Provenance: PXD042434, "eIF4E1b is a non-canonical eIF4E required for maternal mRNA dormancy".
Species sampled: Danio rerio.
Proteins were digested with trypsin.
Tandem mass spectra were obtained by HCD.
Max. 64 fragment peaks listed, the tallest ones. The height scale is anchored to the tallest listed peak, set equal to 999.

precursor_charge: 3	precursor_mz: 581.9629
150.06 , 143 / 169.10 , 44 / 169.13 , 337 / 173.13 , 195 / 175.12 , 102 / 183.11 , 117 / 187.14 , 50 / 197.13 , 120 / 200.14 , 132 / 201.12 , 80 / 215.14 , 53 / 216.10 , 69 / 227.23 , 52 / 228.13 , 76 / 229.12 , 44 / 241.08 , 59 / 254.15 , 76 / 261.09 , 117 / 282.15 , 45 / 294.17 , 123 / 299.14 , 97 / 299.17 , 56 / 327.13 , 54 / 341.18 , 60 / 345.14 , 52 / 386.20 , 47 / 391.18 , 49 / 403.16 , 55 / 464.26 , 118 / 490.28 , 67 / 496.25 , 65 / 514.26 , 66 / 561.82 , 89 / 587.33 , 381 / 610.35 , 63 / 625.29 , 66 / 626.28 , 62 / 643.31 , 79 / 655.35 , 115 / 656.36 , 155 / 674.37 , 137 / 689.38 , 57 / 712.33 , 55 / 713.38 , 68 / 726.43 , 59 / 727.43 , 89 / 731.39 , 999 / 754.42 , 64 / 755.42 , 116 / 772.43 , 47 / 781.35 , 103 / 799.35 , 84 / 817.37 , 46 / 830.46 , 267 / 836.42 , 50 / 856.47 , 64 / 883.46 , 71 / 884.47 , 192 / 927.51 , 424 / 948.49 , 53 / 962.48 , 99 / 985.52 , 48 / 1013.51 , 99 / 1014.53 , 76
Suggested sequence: QVASQESSPVGSPMLAR 99%
Modifications: none
Formula: C72H122N22O26S
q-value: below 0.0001
Protein: La ribonucleoprotein 6, translational regulator a (larp6a, Q6PHD4)
Residues: 429-445
Species: Danio rerio
Neutral mass: 1742.867 Da
Order not shown by the fragments: Q1-V2, M14-A16
Annotated peaks: int(PV-CO) (169.13), y1 (175.12), int(PV) (197.13), a2 (200.14), int(SQ) (216.10), b2 (228.13), int(PVG) (254.15), b3-NH3 (282.15), y5^2 (294.17), b3 (299.17), int(SQE-H2O) (327.13), int(SPVG) (341.18), int(SQE) (345.14), b4 (386.20), y9^2 (464.26), y4 (490.28), b5-H2O (496.25), b5 (514.26), y5 (587.33), b6-H2O (625.29), b6-NH3 (626.28), b6 (643.31), y6-H2O (656.36), y6 (674.37), b7-H2O (712.33), y7-H2O (713.38), y7 (731.39), b8 (817.37), y8 (830.46), y9 (927.51), y10 (1014.53)